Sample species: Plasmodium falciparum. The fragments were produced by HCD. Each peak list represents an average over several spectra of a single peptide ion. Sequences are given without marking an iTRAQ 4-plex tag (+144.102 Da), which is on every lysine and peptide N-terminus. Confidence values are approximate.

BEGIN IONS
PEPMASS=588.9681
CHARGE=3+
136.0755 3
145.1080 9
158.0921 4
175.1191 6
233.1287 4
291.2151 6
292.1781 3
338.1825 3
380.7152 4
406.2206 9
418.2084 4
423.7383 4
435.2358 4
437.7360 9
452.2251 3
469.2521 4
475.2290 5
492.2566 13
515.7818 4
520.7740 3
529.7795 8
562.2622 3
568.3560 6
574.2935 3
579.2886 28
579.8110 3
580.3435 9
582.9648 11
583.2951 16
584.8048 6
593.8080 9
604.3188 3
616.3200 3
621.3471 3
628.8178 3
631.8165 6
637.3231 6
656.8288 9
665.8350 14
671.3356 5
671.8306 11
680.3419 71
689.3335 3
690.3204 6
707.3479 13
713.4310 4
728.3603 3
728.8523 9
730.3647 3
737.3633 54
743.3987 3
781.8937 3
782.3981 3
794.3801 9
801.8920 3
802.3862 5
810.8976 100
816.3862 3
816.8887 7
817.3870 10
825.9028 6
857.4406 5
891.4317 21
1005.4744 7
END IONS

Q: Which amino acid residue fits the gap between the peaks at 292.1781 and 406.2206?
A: The residue mass of asparagine (N) is 114.0429, which matches the gap of 114.0425.

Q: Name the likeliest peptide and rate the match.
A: FNPTRNPSQSGPYR, near certain

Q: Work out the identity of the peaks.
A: 680.3419: y12++, 737.3633: y13++, 579.2886: y5, 891.4317: y8, 583.2951: precursor-NH3+++, 665.8350: b11++, 707.3479: y6, 492.2566: y4, 671.8306: y12-NH3++, 582.9648: precursor-H2O+++, 437.7360: b6++, 656.8288: b11-H2O++, 406.2206: b2, 794.3801: y7, 145.1080: cleaved tag, 728.8523: y13-NH3++, 593.8080: b9++, 529.7795: b8++, 1005.4744: y9, 637.3231: b10++, 175.1191: y1, 584.8048: b9-H2O++, 631.8165: y11++, 690.3204: y6-NH3, 671.3356: y12-H2O++, 475.2290: y4-NH3, 857.4406: b6-NH3, 380.7152: b5++, 435.2358: y3, 469.2521: NPTR internal, 158.0921: y1-NH3, 418.2084: y3-NH3, 338.1825: y2, 562.2622: y5-NH3, 136.0755: immonium Y, 520.7740: b8-H2O++, 292.1781: b1, 728.3603: y13-H2O++, 604.3188: b4, 743.3987: b5-NH3, 689.3335: y6-H2O

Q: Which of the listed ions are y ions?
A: y1, y2, y3, y4, y5, y6, y7, y8, y9, y11, y12 and y13.

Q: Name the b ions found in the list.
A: b1, b2, b4, b5, b6, b8, b9, b10 and b11.